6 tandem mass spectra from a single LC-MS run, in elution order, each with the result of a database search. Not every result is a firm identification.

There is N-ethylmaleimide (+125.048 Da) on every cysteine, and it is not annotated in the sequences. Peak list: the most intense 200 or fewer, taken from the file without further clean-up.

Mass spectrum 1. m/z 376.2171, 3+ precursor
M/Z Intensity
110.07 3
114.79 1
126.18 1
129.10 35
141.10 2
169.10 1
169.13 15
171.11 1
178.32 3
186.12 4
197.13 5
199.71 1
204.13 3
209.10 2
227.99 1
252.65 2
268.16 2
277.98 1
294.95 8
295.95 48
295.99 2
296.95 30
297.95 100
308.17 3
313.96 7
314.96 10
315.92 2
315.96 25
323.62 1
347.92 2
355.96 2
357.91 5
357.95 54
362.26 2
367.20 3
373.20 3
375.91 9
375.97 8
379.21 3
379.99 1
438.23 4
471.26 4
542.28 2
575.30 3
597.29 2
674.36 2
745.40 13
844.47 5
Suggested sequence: GKPVAVHAYGK 90%
Mass error: -0.0 ppm; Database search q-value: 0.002; Neutral mass: 1125.629 Da
Labelled peaks: y2 at 204.13; y3 at 367.20; y4 at 438.23; y6 at 674.36; y7 at 745.40; y7++ at 373.20; y8 at 844.47; y9++ at 471.26; b2 at 186.12; y1-H2O at 129.10; b2-NH3 at 169.10; b6-NH3++ at 268.16; immonium H at 110.07

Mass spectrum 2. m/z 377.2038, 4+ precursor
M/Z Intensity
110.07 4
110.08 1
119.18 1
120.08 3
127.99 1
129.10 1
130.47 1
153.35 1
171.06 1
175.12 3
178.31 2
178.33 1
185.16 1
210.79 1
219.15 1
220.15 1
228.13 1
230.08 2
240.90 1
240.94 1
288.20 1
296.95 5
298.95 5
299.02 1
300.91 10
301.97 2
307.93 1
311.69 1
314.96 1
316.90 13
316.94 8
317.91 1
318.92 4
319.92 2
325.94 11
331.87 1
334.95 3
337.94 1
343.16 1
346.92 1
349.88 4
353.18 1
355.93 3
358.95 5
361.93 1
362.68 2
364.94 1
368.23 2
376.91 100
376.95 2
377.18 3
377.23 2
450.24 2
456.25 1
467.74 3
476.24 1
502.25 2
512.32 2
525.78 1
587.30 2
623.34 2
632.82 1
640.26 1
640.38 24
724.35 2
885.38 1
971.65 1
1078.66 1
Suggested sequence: LDNIVQVHHQFR 90%
Mass error: -2.5 ppm; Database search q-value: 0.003; Neutral mass: 1504.786 Da
Labelled peaks: y1 at 175.12; y3 at 450.24; y4 at 587.30; y5 at 724.35; y5++ at 362.68; y8++ at 525.78; b3 at 343.16; b4 at 456.25; y7-NH3++ at 467.74; immonium H at 110.07; immonium F at 120.08

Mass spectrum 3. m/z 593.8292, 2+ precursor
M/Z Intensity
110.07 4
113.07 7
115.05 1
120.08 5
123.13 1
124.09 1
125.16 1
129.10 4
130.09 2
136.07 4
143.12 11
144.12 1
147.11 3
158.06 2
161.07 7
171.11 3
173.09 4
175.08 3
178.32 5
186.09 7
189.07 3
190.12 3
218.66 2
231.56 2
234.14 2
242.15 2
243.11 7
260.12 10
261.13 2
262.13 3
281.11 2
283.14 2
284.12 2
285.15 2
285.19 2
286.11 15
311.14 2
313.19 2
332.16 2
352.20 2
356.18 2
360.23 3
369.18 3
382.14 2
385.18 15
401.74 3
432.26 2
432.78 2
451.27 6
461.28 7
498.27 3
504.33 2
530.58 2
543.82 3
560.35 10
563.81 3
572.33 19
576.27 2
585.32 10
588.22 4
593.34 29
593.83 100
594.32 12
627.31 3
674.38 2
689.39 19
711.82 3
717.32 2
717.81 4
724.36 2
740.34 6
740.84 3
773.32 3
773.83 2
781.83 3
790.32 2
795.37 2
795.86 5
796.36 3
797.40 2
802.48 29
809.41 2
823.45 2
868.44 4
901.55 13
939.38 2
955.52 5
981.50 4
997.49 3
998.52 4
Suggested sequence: NAAQKAAQKEK 25%
Neutral mass: 1185.644 Da
Labelled peaks: y1 at 147.11; y6 at 674.38; y7 at 802.48; y7++ at 401.74; b2 at 186.09; b4 at 385.18; y1-H2O at 129.10; y1-NH3 at 130.09; p-NH3++ at 585.32; p++ at 593.83

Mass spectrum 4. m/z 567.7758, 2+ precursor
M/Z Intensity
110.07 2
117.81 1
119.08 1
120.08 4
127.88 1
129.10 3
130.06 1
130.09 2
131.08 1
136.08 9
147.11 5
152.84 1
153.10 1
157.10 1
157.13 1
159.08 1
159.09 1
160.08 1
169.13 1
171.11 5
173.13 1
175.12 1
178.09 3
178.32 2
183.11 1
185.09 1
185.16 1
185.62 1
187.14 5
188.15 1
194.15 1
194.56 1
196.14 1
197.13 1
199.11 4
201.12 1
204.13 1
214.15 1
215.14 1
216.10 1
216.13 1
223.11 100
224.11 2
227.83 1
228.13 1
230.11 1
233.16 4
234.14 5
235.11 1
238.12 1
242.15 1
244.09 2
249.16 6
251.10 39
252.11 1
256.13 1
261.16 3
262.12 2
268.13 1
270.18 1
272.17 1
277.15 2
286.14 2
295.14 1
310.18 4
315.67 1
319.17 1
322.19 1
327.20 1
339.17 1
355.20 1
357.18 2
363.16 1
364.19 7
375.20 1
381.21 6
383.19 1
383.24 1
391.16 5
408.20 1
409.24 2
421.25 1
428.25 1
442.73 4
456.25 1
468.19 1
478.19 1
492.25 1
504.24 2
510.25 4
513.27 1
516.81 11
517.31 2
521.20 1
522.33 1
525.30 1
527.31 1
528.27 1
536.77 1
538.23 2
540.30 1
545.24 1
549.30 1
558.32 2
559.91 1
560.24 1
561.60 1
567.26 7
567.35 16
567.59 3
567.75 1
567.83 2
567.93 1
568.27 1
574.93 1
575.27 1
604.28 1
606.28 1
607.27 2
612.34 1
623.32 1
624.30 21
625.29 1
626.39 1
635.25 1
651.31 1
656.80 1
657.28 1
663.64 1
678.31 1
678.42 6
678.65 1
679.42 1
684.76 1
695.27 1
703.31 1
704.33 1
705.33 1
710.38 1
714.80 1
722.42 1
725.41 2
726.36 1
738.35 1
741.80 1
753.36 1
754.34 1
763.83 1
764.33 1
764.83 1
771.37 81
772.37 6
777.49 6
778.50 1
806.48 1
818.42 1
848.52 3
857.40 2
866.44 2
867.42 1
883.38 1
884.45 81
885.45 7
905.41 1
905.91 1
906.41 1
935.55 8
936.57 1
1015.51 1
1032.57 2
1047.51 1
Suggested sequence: unassigned
Neutral mass: 1133.537 Da

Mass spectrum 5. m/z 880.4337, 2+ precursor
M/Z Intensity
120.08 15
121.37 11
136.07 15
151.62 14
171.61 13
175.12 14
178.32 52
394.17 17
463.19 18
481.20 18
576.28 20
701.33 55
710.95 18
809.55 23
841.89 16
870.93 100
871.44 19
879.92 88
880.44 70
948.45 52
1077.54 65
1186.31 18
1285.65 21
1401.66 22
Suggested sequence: no confident match
Neutral mass: 1758.853 Da

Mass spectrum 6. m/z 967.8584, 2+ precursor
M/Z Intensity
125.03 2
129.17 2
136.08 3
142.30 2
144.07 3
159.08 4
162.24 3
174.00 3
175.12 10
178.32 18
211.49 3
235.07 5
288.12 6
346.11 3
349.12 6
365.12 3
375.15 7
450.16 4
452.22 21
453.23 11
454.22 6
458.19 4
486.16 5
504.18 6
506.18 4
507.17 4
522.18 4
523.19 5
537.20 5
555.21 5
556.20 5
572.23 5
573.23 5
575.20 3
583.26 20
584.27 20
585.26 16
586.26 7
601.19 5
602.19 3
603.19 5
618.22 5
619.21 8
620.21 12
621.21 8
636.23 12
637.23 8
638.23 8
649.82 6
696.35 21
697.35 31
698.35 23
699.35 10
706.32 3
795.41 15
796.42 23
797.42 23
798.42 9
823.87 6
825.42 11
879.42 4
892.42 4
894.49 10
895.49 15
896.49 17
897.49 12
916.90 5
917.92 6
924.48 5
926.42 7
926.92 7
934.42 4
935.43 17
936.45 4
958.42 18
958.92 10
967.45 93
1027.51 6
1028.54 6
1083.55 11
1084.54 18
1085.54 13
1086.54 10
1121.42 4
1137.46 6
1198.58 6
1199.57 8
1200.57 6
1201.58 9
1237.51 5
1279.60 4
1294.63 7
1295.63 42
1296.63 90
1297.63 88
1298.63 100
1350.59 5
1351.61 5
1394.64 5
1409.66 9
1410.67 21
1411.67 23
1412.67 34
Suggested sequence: no reliable match
Neutral mass: 1933.702 Da

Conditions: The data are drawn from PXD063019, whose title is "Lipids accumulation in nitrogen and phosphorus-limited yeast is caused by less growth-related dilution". The study covers Yarrowia lipolytica and Rhodotorula toruloides. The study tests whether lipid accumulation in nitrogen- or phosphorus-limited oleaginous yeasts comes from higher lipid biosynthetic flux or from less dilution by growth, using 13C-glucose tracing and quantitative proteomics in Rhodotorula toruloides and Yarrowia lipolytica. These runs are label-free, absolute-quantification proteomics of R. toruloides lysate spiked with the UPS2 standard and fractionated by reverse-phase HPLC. Experimental condition: strain: IFO0880; material: cells; method: label-free data-dependent acquisition, Orbitrap Fusion Lumos. The digestion used trypsin. Fragmentation was carried out by HCD.